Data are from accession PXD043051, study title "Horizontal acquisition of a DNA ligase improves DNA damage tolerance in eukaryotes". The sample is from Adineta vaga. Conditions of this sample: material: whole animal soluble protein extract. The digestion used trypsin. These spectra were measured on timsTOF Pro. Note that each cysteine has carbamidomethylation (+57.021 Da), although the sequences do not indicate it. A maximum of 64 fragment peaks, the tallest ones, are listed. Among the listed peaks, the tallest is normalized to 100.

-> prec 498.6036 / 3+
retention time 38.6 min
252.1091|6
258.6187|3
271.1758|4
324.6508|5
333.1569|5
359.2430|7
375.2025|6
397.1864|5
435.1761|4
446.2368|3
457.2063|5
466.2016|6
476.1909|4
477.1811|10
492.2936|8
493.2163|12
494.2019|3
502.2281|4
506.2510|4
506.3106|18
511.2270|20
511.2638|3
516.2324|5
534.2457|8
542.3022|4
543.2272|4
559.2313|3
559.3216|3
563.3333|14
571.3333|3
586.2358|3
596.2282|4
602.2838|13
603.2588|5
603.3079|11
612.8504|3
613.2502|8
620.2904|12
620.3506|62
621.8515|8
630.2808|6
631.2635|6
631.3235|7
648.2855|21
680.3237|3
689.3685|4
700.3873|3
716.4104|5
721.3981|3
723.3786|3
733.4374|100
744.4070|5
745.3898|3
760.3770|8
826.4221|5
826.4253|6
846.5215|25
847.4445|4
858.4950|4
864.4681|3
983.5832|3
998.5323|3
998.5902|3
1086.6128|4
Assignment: NHTGTHILNFALR
Chance of being right: 99%
Also possible: n/a
Molecular formula: C66H104N22O18
Monoisotopic mass: 1492.7899 Da
Share of listed intensity explained: 63%
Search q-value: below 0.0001
Order taken from the database: N1-H2, G4-T5, A11-R13
Peak annotations:
733.4374,y(6)+
620.3506,y(5)+
846.5215,y(7)+
648.2855,b(6)+
511.2270,b(5)+
506.3106,y(4)+
620.2904,a(6)+
493.2163,b(5)-H2O+
492.2936,y(8)++
621.8515,y(11)++
359.2430,y(3)+
252.1091,b(2)+
630.2808,b(6)-H2O+
631.2635,b(6)-NH3+
375.2025,internal-LNF
716.4104,y(6)-NH3+
397.1864,internal-HTGT
333.1569,internal-NFA
324.6508,b(6)++
271.1758,y(2)-NH3+
571.3333,y(10)++
612.8504,y(11)-H2O++
983.5832,y(8)+
494.2019,b(5)-NH3+